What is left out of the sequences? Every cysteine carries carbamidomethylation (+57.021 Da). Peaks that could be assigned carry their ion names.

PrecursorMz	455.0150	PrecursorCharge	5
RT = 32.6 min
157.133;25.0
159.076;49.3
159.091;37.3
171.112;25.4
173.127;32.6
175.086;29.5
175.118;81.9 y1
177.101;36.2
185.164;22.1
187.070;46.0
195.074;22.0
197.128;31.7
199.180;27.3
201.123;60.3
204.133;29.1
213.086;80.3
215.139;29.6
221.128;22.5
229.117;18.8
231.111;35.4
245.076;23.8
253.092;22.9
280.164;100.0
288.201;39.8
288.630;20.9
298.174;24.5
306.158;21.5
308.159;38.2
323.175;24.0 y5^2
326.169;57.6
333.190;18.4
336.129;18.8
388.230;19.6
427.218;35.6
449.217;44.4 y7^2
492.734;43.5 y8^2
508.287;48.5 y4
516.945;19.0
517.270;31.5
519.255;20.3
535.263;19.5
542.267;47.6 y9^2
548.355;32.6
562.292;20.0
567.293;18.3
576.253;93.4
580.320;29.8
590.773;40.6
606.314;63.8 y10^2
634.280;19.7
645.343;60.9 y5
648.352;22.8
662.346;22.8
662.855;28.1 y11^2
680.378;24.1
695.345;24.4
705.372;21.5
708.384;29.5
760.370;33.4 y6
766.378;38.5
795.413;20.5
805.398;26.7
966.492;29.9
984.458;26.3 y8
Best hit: GAGECDDELIKVSHDHGLYR
Confidence: 90%
Chemical formula: C95H147N29O34S
Monoisotopic mass: 2270.0386 Da
Share of listed intensity explained: 23%
Cleavages seen: 9 of 19
Source protein: Clathrin heavy chain (CHC, B7G4Y3)
Protein positions: 911-930
Order not shown by the fragments: G1-L9, G17-Y19

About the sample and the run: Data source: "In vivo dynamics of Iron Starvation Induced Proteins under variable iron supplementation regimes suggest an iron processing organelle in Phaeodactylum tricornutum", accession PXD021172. Sample organism: Phaeodactylum tricornutum. The sample: material: cells. Peptides were generated by digestion with trypsin. Note that the instrument was Q Exactive Plus.